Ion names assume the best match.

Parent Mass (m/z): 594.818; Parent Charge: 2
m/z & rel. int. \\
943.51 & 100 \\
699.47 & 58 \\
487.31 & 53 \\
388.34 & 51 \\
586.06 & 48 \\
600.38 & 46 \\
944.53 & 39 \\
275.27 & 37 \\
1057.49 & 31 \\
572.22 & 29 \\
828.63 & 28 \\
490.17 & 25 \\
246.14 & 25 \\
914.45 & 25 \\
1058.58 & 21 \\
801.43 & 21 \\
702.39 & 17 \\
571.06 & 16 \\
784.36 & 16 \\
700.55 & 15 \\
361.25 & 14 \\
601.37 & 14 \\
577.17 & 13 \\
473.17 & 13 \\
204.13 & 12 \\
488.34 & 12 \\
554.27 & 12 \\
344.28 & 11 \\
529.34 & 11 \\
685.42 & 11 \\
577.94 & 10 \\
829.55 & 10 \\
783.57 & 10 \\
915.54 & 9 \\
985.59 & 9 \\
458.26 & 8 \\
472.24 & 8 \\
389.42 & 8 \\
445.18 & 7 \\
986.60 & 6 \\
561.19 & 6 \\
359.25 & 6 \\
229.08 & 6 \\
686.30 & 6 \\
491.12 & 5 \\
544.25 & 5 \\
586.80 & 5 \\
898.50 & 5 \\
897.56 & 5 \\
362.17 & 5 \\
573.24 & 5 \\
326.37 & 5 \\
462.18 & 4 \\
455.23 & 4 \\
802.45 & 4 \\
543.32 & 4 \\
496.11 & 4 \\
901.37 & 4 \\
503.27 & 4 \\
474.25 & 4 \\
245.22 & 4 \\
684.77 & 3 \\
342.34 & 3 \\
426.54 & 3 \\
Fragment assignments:
204.13  y2
275.27  y3
388.34  y4
487.31  y5
600.38  y6
699.47  y7
828.63  y8
943.51  y9
1057.49  y10
529.34  y10²⁺
246.14  b2
361.25  b3
490.17  b4
702.39  b6
801.43  b7
914.45  b8
985.59  b9
229.08  b2-NH3
473.17  b4-NH3
572.22  b5-NH3
784.36  b7-NH3
897.56  b8-NH3
462.18  a4
586.06  prec-H2O²⁺
362.17  b3 13C
389.42  y4 13C
474.25  b4-NH3 13C
488.34  y5 13C
491.12  b4 13C
573.24  b5-NH3 13C
601.37  y6 13C
700.55  y7 13C
802.45  b7 13C
829.55  y8 13C
915.54  b8 13C
944.53  y9 13C
986.60  b9 13C
1058.58  y10 13C
Proposed peptides:
- MNDEVIVIAGK: confident, 99%
Modifications: none | Molecular formula: C51H89N13O17S | Theoretical neutral mass: 1187.6220 Da | Matched intensity: 82% | Bonds covered: 9 of 10

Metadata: The study covers Bathymodiolus thermophilus and Bathymodiolus azoricus. Sample details: material: gill tissue. Digestion: trypsin. Low-resolution MS/MS; allow 0.5 m/z on fragment masses.